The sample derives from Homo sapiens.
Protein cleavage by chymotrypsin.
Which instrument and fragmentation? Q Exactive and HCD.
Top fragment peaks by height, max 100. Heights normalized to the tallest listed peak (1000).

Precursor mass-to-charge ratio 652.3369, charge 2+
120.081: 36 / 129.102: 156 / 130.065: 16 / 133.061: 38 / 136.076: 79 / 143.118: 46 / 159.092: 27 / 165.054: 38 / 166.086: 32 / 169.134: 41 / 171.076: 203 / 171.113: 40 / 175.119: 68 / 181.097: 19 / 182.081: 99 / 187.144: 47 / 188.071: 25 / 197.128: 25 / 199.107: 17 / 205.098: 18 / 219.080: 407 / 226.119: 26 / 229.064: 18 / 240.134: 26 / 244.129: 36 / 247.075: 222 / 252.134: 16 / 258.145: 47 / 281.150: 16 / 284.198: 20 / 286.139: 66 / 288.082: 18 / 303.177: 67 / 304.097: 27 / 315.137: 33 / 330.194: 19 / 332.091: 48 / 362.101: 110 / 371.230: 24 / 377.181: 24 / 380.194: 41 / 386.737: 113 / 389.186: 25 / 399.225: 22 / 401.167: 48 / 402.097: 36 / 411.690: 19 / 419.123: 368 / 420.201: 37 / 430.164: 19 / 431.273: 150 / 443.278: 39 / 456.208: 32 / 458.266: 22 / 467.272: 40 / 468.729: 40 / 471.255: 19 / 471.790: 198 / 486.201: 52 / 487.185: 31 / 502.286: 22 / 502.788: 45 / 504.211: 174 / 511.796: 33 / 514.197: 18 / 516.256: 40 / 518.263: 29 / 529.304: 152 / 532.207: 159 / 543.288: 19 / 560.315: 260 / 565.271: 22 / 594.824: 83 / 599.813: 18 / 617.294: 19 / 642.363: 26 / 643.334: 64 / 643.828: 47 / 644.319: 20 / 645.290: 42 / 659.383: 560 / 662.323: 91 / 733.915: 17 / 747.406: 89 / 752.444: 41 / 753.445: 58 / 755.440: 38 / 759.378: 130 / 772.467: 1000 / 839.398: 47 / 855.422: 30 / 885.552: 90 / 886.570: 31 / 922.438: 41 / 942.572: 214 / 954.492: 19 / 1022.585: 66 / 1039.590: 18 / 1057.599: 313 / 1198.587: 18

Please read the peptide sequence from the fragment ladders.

A neutral mass of 1302.659 Da follows from the precursor at m/z 652.3369 with charge 2+.

The y ladder begins at 19.018 (water plus a proton) and is read from the C-terminus:
y1 175.119: +156.101 = R
y2 303.177: +128.058 = Q
y3 431.273: +128.096 = K
y4 560.315: +129.042 = E
y5 659.383: +99.068 = V
y6 772.467: +113.084 = L/I
y7 885.552: +113.085 = L/I
y8 942.572: +57.020 = G
y9 1057.599: +115.027 = D
Gap between the last y ion and the whole peptide (MH+): 246.07 = possibly D + M

b series, read from the N-terminus, beginning at a proton (1.007):
b2 247.075: +246.068 = possibly D + M
b3 362.101: +115.026 = D
b4 419.123: +57.022 = G
b5 532.207: +113.084 = L/I
b6 645.290: +113.083 = L/I

Sequence with mass gaps: [246.068 Da]DGLLVEKQR. L is written for L/I.

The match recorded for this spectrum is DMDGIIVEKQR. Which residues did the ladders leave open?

246.068 Da is DM, whose residues add up to 246.067.
The peptide's calculated mass is 1302.660 Da.

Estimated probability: 0.99
Ion assignments: 143.118 (internal GI-CO), 171.113 (internal GI), 175.119 (y1), 219.080 (a2), 229.064 (b2-H2O), 240.134 (internal EK-H2O), 247.075 (b2), 258.145 (internal EK), 284.198 (internal GII), 286.139 (internal DGI), 303.177 (y2), 304.097 (internal MDG), 330.194 (y5++), 362.101 (b3), 386.737 (y6++), 399.225 (internal DGII), 419.123 (b4), 431.273 (y3), 443.278 (y7++), 471.790 (y8++), 504.211 (a5), 514.197 (b5-H2O), 529.304 (y9++), 532.207 (b5), 543.288 (y4-NH3), 560.315 (y4), 594.824 (y10++), 617.294 (a6), 642.363 (y5-NH3), 643.334 (p-H2O++), 643.828 (p-NH3++), 645.290 (b6), 659.383 (y5), 755.440 (y6-NH3), 772.467 (y6), 885.552 (y7), 942.572 (y8), 1039.590 (y9-H2O), 1057.599 (y9)